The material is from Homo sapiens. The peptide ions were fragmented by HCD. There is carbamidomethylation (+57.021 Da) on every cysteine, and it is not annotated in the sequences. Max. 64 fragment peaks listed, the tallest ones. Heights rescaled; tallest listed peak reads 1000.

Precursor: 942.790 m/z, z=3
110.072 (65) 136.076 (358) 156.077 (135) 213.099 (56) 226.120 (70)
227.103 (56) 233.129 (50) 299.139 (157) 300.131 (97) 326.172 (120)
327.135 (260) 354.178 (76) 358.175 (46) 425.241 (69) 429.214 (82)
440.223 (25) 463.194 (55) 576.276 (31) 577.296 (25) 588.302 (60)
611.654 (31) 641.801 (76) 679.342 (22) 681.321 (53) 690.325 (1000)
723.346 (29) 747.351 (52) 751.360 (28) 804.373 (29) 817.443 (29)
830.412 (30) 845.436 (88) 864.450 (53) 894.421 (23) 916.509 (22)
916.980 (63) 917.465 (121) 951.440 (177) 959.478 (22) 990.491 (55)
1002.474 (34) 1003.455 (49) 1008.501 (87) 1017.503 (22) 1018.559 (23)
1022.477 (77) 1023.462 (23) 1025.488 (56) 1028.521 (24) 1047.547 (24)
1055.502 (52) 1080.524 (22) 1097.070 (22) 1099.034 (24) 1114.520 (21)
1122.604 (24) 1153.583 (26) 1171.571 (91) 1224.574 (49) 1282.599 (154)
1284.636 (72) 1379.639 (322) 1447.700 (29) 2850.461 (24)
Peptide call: YYIPEVVYSGLYPPYAGGGGFLYSGH (prob. 99%)
Modified residues: none
Theoretical neutral mass: 2825.3377 Da
Share of listed intensity explained: 73%
Organism: Homo sapiens
Neutral mass: 2825.348 Da
Order not shown by the fragments: P4-V7, Y8-G10, P14-Y15
Fragment assignments:
immonium H: 110.072
immonium Y: 136.076
y1+: 156.077
y2+: 213.099
internal-PE: 227.103
a2+: 299.139
y3+: 300.131
internal-PEV: 326.172
b2+: 327.135
internal-YPP: 358.175
internal-PEVV: 425.241
internal-PPYA: 429.214
b3+: 440.223
y4+: 463.194
y5+: 576.276
internal-PEVVY: 588.302
y13++: 641.801
y14-H2O++: 681.321
y14++: 690.325
y6+: 723.346
b7+: 864.450
y9+: 894.421
y10+: 951.440
y11+: 1022.477
b10+: 1171.571
y13+: 1282.599
b11+: 1284.636
y14+: 1379.639
b12+: 1447.700